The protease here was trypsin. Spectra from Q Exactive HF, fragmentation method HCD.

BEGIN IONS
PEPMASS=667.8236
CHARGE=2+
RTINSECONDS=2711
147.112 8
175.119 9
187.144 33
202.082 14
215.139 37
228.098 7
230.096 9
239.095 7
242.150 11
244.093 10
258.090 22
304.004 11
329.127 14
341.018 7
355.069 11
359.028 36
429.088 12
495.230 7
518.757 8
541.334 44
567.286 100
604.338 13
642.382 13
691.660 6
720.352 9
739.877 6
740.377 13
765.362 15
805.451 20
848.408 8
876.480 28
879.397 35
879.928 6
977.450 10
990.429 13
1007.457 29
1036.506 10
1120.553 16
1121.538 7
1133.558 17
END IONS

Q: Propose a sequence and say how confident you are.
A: {"SNPC(cam)AYTPPSLK": "99%"}

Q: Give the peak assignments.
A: y1 147.112, b2 202.082, int(PC(cam)A) 329.127, y9^2 518.757, y5 541.334, y10^2 567.286, y6 642.382, y7 805.451, y8 876.480, y9 1036.506, y10 1133.558

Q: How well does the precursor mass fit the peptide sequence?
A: Calc. m/z 667.8241, error -0.7 ppm.

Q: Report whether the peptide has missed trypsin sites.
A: None present.

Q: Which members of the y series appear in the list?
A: y1, y5, y6, y7, y8, y9 and y10.

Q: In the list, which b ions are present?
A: b2.